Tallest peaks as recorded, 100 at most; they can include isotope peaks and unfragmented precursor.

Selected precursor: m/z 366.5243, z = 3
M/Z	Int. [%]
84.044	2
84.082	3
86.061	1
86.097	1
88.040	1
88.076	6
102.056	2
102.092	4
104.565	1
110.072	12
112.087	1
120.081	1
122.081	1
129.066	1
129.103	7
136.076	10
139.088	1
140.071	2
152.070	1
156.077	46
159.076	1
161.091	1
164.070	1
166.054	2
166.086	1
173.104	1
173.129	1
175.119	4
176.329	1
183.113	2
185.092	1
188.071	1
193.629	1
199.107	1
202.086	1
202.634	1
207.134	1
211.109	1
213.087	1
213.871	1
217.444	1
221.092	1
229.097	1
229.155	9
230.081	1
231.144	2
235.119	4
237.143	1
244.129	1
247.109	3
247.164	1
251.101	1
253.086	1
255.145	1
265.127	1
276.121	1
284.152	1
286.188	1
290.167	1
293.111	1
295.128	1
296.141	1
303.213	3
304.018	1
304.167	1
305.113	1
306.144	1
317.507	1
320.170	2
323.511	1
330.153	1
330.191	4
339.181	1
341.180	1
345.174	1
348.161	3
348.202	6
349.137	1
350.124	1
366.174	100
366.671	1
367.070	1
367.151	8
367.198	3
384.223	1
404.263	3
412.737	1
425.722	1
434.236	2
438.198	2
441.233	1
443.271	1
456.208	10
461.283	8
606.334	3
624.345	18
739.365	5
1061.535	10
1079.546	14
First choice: ETKDYGTKR - firm, 99%
Backbone bonds with an ion: 8 of 8 | Species: Homo sapiens | Observed mass: 1096.551 Da
Interpreted peaks: 175.12 = y1; 303.21 = y2; 404.26 = y3; 202.63 = y3 2+; 461.28 = y4; 231.14 = y4 2+; 624.35 = y5; 739.37 = y6; 434.24 = y7 2+; 323.51 = y8 3+; 286.19 = y2-NH3; 193.63 = y3-H2O 2+; 443.27 = y4-H2O; 606.33 = y5-H2O; 304.17 = y5-NH3 2+; 425.72 = y7-NH3 2+; 213.09 = b2-H2O; 341.18 = b3-H2O; 456.21 = b4-H2O; 229.10 = b4-NH3 2+; 102.06 = a1; 345.17 = internal-TKD; 84.04 = imm(E-H2O); 84.08 = imm(K-NH3); 88.04 = imm(D); 112.09 = imm(R-NH3); 136.08 = imm(Y)

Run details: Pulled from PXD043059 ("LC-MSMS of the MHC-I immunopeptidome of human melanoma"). The sample under study is from Homo sapiens. Sample conditions: extract: MHC class I immunoprecipitated peptides. Keep in mind that nobody digested this sample with a protease before measuring it. The mass spectrometer was orbitrap.